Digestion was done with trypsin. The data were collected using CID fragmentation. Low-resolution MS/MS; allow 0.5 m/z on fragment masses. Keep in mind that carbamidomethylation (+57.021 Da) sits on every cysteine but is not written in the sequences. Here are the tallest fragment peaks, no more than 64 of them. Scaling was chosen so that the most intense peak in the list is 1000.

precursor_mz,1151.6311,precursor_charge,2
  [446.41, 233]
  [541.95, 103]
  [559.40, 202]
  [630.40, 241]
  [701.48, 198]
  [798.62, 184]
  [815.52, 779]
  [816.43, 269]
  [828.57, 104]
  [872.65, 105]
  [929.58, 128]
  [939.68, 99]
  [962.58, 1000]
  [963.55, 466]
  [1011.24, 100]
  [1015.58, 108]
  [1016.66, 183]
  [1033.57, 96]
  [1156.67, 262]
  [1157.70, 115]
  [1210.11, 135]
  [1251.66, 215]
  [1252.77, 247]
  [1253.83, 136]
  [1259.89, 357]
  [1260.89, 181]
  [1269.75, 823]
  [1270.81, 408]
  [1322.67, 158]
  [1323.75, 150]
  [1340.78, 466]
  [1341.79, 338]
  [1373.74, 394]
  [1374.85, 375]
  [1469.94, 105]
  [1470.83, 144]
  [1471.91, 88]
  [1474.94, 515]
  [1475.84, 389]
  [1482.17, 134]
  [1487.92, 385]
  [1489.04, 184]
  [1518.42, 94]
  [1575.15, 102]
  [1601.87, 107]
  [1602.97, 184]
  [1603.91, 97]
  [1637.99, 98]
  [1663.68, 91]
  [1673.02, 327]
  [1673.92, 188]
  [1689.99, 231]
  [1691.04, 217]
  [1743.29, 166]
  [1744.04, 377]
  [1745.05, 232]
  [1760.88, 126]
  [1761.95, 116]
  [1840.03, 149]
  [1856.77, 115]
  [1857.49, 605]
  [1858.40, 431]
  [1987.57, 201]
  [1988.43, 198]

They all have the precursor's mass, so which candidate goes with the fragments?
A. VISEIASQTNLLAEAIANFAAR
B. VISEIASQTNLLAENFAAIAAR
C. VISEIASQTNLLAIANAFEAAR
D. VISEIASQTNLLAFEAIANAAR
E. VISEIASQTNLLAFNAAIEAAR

E - VISEIASQTNLLAFNAAIEAAR.

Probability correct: 99%
Marked peaks: 446.41 (y4+), 559.40 (y5+), 630.40 (y6+), 701.48 (y7+), 815.52 (y8+), 816.43 (y8+ isotope), 828.57 (b8+), 929.58 (b9+), 962.58 (y9+), 963.55 (y9+ isotope), 1015.58 (y10-H2O+ or a10+), 1016.66 (y10-NH3+), 1033.57 (y10+), 1156.67 (b11+), 1157.70 (b11+ isotope), 1252.77 (b12-NH3+), 1253.83 (b12-NH3+ isotope), 1259.89 (y12+), 1260.89 (y12+ isotope), 1269.75 (b12+), 1270.81 (b12+ isotope), 1340.78 (b13+), 1341.79 (b13+ isotope), 1373.74 (y13+), 1374.85 (y13+ isotope), 1469.94 (b14-H2O+), 1470.83 (b14-NH3+), 1471.91 (b14-NH3+ isotope), 1474.94 (y14+), 1475.84 (y14+ isotope), 1487.92 (b14+), 1489.04 (b14+ isotope), 1601.87 (b15+), 1602.97 (y15+), 1603.91 (y15+ isotope), 1673.02 (b16+), 1673.92 (b16+ isotope), 1689.99 (y16+), 1691.04 (y16+ isotope), 1744.04 (b17+), 1745.05 (b17+ isotope), 1760.88 (y17+), 1761.95 (y17+ isotope), 1840.03 (b18-NH3+)